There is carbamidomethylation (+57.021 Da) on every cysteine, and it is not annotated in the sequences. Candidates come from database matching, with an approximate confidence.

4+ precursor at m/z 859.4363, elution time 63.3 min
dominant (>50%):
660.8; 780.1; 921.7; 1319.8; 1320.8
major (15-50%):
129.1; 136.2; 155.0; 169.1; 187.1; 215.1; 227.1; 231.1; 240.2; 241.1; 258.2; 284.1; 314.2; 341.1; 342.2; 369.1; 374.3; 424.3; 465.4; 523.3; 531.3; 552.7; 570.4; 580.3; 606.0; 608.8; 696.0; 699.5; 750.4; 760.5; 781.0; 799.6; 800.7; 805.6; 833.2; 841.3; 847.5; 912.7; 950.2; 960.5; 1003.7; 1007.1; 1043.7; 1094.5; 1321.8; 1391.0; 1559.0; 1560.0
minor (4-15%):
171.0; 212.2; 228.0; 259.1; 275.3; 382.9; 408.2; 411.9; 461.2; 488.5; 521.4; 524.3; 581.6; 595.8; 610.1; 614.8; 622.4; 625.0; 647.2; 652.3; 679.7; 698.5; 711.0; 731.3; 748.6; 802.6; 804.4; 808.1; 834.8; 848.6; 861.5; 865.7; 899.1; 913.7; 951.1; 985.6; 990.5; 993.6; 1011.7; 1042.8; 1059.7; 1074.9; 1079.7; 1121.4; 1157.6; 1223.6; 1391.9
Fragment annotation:
y2 275.3
y3 374.3
y5 570.4
y6 698.5
y7 799.6
y9 1059.7
y11 1319.8
y11++ 660.8
y12 1391.0
y12++ 696.0
y14 1559.0
y14++ 780.1
y17++ 921.7
y18++ 950.2
y19++ 985.6
b2 215.1
b3 314.2
b4 461.2
b10 1079.7
y2-NH3 258.2
b9-H2O 960.5
a2 187.1
y8 or y17-H2O++ 912.7
immonium Y 136.2
y7 M+1 800.7
y11 M+1 1320.8
y12 M+1 1391.9
y14 M+1 1560.0
Putative peptide: DVVM[+15.9949]TDTSLTEEQAGPGEPAAPYFITKPVVQK
Estimated confidence: 99%
Modified residues: oxidation on M4
Molecular formula: C152H240N36O52S
Theoretical neutral mass: 3433.6963 Da
Bonds covered: 16 of 31
Protein: Titin (TTN, Q8WZ42)

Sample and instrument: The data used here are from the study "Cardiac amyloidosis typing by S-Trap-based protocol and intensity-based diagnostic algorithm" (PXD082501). The sample is from Homo sapiens. Recorded for this sample: material: endomyocardial biopsy, amyloid-rich microdissected area; clinical group: cardiac amyloidosis; extract: S-Trap tryptic digest. Digestion protease: trypsin. Recorded with HCD fragmentation (instrument: Orbitrap Fusion). Fragment tolerance: 0.5 m/z.